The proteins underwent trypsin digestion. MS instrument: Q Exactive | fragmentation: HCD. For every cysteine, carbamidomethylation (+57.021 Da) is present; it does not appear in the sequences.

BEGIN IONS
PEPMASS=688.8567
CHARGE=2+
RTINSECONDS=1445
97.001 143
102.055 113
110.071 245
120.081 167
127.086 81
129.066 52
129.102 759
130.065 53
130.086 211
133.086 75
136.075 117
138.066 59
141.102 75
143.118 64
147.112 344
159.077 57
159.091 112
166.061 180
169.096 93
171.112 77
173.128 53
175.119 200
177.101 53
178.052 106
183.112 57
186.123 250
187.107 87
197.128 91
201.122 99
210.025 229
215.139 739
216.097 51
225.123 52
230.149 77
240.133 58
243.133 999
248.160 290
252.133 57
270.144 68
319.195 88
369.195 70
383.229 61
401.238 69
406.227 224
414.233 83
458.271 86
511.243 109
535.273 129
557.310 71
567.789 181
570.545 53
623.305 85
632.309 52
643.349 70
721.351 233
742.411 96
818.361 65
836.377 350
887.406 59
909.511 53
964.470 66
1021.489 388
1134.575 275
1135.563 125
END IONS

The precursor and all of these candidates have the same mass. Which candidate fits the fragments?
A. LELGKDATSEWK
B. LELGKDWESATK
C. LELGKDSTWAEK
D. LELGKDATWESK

Best fit: B
Matched b and y fragment ions: 10 for A, 14 for B, 10 for C and 10 for D.

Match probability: 99%
Peaks accounted for: 102.055 [E immonium], 129.102 [y1-H2O], 130.086 [y1-NH3], 143.118 [LG-CO internal], 147.112 [y1], 159.077 [SA internal], 159.091 [W immonium], 171.112 [LG internal], 186.123 [GK internal], 215.139 [a2], 225.123 [b2-H2O], 230.149 [y2-H2O], 243.133 [b2], 248.160 [y2], 319.195 [y3], 406.227 [y4], 414.233 [LGKD internal], 511.243 [y9++], 535.273 [y5], 567.789 [y10++], 623.305 [y11-H2O++], 632.309 [y11++], 721.351 [y6], 818.361 [y7-H2O], 836.377 [y7], 964.470 [y8], 1021.489 [y9], 1134.575 [y10]